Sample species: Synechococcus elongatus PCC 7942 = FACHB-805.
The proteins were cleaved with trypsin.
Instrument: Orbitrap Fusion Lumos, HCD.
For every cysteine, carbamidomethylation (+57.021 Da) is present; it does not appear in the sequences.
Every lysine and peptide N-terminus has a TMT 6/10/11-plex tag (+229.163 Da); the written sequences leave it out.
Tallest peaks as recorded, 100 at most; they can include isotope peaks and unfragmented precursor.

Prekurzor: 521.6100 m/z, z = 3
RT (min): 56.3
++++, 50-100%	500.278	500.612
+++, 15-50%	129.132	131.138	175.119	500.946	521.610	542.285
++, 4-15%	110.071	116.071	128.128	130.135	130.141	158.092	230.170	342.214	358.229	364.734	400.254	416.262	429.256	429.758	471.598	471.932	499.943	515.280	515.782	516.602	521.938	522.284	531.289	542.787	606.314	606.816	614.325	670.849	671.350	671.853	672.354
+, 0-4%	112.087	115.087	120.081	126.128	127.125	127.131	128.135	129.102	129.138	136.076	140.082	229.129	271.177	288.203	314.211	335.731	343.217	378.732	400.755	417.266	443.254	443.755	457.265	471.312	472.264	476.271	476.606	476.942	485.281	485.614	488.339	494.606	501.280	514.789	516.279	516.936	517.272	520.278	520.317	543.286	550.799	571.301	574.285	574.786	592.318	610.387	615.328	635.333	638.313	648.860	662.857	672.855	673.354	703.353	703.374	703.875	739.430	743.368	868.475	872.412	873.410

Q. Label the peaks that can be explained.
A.
m/z 175.119: y1 +R
m/z 288.203: y2 +L
m/z 416.262: y3 +Q
m/z 531.289: y4 +D
m/z 358.229: b1 +Q
m/z 471.312: b2 +L
m/z 314.211: b3²⁺ +R
m/z 378.732: b4²⁺ +E
m/z 443.254: b5²⁺ +E
m/z 574.285: b7²⁺ +M[Oxidation]D
m/z 638.313: b8²⁺ +Q
m/z 158.092: y1-NH3
m/z 271.177: y2-NH3
m/z 614.325: y5-CH4SO
m/z 743.368: y6-CH4SO
m/z 872.412: y7-CH4SO
m/z 610.387: b3-NH3
m/z 739.430: b4-NH3
m/z 868.475: b5-NH3
m/z 500.278: p-CH4SO³⁺
m/z 521.610: p³⁺
m/z 112.087: imm. R-NH3
m/z 230.170: tag ion
m/z 126.128: reporter ion
m/z 127.125: reporter ion
m/z 127.131: reporter ion
m/z 128.128: reporter ion
m/z 128.135: reporter ion
m/z 129.132: reporter ion
m/z 129.138: reporter ion
m/z 130.135: reporter ion
m/z 130.141: reporter ion
m/z 131.138: reporter ion
m/z 417.266: y3 isotope
m/z 443.755: b5²⁺ isotope
m/z 500.612: p-CH4SO³⁺ isotope
m/z 500.946: p-CH4SO³⁺ 2nd isotope
m/z 501.280: p-CH4SO³⁺ 3rd isotope
m/z 521.938: p³⁺ isotope
m/z 574.786: b7²⁺ isotope
m/z 615.328: y5-CH4SO isotope
m/z 873.410: y7-CH4SO isotope

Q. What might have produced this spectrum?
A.
1. QLREEM[Oxidation]DQLR | 99%

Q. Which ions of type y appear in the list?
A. y1, y2, y3 and y4.